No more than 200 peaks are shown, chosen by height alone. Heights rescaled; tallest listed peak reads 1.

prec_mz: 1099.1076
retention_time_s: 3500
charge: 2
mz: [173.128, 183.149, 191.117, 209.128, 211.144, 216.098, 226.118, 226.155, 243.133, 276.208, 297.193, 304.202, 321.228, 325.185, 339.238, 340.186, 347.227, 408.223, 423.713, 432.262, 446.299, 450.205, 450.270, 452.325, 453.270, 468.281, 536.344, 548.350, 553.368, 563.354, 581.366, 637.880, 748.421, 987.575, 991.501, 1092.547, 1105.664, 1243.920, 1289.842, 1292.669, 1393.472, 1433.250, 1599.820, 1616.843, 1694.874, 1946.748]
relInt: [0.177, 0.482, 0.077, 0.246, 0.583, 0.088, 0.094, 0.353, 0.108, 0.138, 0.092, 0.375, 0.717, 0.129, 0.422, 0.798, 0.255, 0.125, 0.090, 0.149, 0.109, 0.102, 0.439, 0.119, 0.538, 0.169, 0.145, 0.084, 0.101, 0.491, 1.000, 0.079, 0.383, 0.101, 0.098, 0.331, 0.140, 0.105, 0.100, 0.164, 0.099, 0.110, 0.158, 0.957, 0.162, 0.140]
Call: KPLELPAGVTVTNESNTVTVK
How sure: probable
Mods: none
Molecular formula: C96H165N25O33
Theoretical neutral mass: 2196.2002 Da
Precursor error: +0.2 ppm
From protein: Large ribosomal subunit protein uL6 (rplF, A0A0B6ALR2)
Protein positions: 7-27
Taxon: Priestia megaterium
Assignments: 347.227 y3+, 446.299 y4+, 748.421 y7+, 991.501 y9+, 1092.547 y10+, 1292.669 y12+, 1616.843 y16+, 226.155 b2+, 339.238 b3+, 468.281 b4+, 581.366 b5+, 1105.664 b11+, 1599.820 y16-NH3+, 209.128 b2-NH3+, 321.228 b3-H2O+, 450.270 b4-H2O+, 563.354 b5-H2O+, 553.368 a5+, 183.149 PL-CO internal, 211.144 PL internal, 216.098 TN internal, 226.118 PAG internal, 243.133 LE internal, 325.185 PAGV internal, 340.186 PLE internal, 453.270 PLEL internal

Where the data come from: The sample originates from Priestia megaterium NBRC 15308 = ATCC 14581. Proteomic analysis of Priestia megaterium cells on a Q Exactive mass spectrometer. The sample: strain: NBRC 15308 (ATCC 14581). Cleavage enzyme: trypsin. The mass spectrometer was Q Exactive.